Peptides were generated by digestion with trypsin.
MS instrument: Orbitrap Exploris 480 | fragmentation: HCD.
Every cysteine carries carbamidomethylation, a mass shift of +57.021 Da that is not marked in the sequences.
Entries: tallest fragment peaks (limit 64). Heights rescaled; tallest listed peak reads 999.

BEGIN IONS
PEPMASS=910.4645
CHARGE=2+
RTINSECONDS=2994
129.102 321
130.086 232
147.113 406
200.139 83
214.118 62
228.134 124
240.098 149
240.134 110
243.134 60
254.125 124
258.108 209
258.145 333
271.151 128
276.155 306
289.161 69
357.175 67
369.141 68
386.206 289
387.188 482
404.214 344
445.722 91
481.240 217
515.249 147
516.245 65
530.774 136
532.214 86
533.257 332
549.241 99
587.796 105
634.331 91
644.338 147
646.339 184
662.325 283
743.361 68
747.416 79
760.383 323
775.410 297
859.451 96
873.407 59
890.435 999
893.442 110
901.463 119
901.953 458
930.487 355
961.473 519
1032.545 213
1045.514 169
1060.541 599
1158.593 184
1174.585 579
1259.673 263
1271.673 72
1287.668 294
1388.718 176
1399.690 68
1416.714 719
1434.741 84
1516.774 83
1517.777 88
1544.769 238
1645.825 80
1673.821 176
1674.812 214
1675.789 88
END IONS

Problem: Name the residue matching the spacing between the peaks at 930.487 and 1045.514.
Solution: The spacing comes out at 115.027. That corresponds to aspartate (D), residue mass 115.027.

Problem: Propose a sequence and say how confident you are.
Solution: NRDYILDAVNLEQEK
Probability: 0.99

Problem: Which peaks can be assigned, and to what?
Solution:
* 890.44 = b7
* 1416.71 = b12
* 1060.54 = b9
* 1174.59 = b10
* 961.47 = b8
* 387.19 = y3-NH3
* 901.95 = p-NH3²⁺
* 147.11 = y1
* 930.49 = y8
* 404.21 = y3
* 258.15 = y2-H2O
* 533.26 = y4
* 760.38 = y6
* 129.10 = y1-H2O
* 276.16 = y2
* 775.41 = b6
* 1287.67 = b11
* 386.21 = y3-H2O
* 662.33 = b5
* 1259.67 = a11
* 1544.77 = b13
* 130.09 = y1-NH3
* 481.24 = b8²⁺
* 1674.81 = b14+i
* 1032.55 = a9
* 258.11 = EQ internal
* 646.34 = y5
* 1158.59 = y10
* 1388.72 = a12
* 1673.82 = b14
* 1045.51 = y9
* 240.10 = EQ-H2O internal
* 515.25 = y4-H2O
* 644.34 = b11²⁺
* 530.77 = b9²⁺
* 271.15 = b2
* 228.13 = NL internal
* 254.13 = b2-NH3
* 901.46 = p-H2O²⁺
* 587.80 = b10²⁺
* 549.24 = b4
* 859.45 = y7
* 445.72 = b7²⁺
* 634.33 = a5
* 1517.78 = a13+i
* 532.21 = b4-NH3
* 1434.74 = y12
* 1516.77 = a13
* 200.14 = NL-CO internal
* 1645.83 = a14
* 747.42 = a6
* 1271.67 = y11
* 743.36 = y6-NH3
* 1399.69 = b12-NH3
* 357.18 = NLE internal
* 214.12 = VN internal
* 243.13 = LE internal
* 873.41 = b7-NH3

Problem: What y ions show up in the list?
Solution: y1, y2, y3, y4, y5, y6, y7, y8, y9, y10, y11 and y12.